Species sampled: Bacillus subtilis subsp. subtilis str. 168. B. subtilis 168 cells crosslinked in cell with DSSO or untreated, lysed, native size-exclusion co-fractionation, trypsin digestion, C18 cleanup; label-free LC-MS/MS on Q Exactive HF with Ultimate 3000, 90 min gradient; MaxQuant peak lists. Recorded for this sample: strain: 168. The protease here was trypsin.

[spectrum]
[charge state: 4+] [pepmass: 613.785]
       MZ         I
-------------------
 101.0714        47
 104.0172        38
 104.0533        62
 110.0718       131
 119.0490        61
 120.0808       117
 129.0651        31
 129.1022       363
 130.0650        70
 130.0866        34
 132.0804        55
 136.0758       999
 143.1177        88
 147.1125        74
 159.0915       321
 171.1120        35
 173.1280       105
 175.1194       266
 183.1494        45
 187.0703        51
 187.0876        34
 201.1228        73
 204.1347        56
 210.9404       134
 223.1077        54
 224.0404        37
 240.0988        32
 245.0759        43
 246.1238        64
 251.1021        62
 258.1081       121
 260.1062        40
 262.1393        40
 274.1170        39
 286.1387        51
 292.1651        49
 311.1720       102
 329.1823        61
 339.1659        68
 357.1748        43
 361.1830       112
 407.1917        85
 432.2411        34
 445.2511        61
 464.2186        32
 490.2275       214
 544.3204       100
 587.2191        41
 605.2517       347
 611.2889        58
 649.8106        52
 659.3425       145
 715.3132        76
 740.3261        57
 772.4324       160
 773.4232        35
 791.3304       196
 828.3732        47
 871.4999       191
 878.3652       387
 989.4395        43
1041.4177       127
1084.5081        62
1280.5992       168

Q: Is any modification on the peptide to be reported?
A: Yes, list deamidation on N3.

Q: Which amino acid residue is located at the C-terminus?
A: Arginine, R.

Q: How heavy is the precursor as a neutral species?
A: Subtract 1.00728 from the m/z and multiply the result by 4: 2451.111 Da.

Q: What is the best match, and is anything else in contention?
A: KYN(deam)GGGHPLASGASIYSWDEADR
Conf.: firm
Close rivals: none close

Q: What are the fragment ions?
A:
175.1194  y_1 +R
361.1830  y_3 +AD
490.2275  y_4 +E
605.2517  y_5 +D
791.3304  y_6 +W
878.3652  y_7 +S
1041.4177  y_8 +Y
292.1651  b_2 +KY
407.1917  b_3 +N(deam)
464.2186  b_4 +G
715.3132  b_7 +GGH
649.8106  b_14++
1280.5992  b_14-H2O
101.0714  internal-GA-CO
129.0651  internal-GA
173.1280  internal-SI-CO
187.0703  internal-AD
201.1228  internal-SI
223.1077  internal-YS-CO
245.0759  internal-DE
246.1238  internal-SW-CO
251.1021  internal-YS
274.1170  internal-SW
329.1823  internal-LASG
110.0718  immonium H
136.0758  immonium Y
159.0915  immonium W

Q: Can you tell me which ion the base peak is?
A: That peak, m/z 136.0758, is immonium Y: the immonium ion of tyrosine.